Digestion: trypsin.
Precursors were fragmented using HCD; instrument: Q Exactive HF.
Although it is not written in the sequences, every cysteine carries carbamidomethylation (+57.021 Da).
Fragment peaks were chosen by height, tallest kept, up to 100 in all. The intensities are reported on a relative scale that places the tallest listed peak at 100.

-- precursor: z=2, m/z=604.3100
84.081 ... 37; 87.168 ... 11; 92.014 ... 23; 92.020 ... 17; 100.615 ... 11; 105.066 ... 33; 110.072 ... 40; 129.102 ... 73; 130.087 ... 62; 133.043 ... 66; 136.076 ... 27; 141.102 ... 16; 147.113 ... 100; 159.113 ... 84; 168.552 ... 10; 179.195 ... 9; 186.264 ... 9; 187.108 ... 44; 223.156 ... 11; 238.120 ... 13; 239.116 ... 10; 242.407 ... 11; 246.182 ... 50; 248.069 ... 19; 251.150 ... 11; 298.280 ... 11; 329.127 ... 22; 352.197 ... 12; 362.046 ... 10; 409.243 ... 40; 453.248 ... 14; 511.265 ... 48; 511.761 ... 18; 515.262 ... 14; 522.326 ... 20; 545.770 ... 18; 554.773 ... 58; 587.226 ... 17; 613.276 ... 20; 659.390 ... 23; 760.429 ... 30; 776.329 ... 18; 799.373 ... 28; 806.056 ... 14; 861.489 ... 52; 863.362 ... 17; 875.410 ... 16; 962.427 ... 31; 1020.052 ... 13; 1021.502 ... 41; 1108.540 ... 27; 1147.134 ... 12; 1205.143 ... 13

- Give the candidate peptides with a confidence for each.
  VSCTTHLYVK 0.99

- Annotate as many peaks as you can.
  147.113 is y1, 159.113 is a2, 129.102 is y1-H2O, 133.043 is imm. C(cam), 130.087 is y1-NH3, 554.773 is y9²⁺, 861.489 is y7, 246.182 is y2, 511.265 is y8²⁺, 187.108 is b2, 1021.502 is y8, 110.072 is imm. H, 409.243 is y3, 84.081 is imm. K-NH3, 962.427 is b8, 760.429 is y6, 799.373 is b7, 136.076 is imm. Y, 1108.540 is y9, 659.390 is y5, 329.127 is b3-H2O, 522.326 is y4, 248.069 is internal SC, 545.770 is y9-H2O²⁺, 515.262 is internal THLY, 352.197 is internal THL, 251.150 is internal HL, 223.156 is internal HL-CO

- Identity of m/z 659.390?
  For m/z 659.390, the assignment is y5: the last 5 residues (HLYVK), charge 1+.

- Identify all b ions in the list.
  b2, b7 and b8.